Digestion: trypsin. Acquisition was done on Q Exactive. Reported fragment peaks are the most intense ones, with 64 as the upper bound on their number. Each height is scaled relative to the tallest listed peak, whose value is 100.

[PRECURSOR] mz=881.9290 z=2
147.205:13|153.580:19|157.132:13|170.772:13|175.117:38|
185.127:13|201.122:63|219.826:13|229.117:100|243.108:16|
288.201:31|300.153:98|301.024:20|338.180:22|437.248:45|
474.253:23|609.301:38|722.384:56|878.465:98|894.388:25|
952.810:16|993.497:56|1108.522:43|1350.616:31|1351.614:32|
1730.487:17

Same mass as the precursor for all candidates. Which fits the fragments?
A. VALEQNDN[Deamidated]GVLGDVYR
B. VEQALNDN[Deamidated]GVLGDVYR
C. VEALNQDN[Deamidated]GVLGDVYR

Choose C, VEALNQDN[Deamidated]GVLGDVYR. Matching the b and y ions to the spectrum gives 9 for A, 9 for B and 11 for C.

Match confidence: 0.99
Annotated peaks: y1 at 175.117, y2 at 338.180, y3 at 437.248, y5 at 609.301, y6 at 722.384, y8 at 878.465, y9 at 993.497, y10 at 1108.522, y12 at 1350.616, b2 at 229.117, b3 at 300.153, a2 at 201.122, internal AL-CO at 157.132, internal AL at 185.127, internal NQ at 243.108, y12 isotope at 1351.614